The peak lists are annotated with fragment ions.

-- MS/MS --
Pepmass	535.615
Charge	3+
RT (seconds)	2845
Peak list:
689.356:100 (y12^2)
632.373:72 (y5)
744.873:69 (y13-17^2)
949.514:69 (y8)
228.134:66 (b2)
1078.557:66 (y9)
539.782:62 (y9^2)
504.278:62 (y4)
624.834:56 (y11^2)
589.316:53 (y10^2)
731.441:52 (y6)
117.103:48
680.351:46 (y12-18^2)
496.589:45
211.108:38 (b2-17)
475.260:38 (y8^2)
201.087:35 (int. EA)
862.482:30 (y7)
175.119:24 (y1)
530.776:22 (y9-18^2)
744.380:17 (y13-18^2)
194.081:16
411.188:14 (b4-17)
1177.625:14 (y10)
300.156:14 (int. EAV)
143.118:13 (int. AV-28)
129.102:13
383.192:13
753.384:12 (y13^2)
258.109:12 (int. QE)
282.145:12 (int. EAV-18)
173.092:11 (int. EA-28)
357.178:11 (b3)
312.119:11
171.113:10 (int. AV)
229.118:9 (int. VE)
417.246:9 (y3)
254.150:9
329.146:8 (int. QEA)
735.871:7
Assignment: VQEAVESMVKSLER - near certain
Modifications: none
Theoretical neutral mass: 1603.8240 Da
Bond coverage: 12 of 13
Protein match: Protein FAM136A (FAM136A, Q96C01)
Organism: Homo sapiens
Neutral mass: 1603.823 Da

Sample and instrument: The sample analysed here came from Homo sapiens. Protease used: trypsin. Acquired with HCD fragmentation.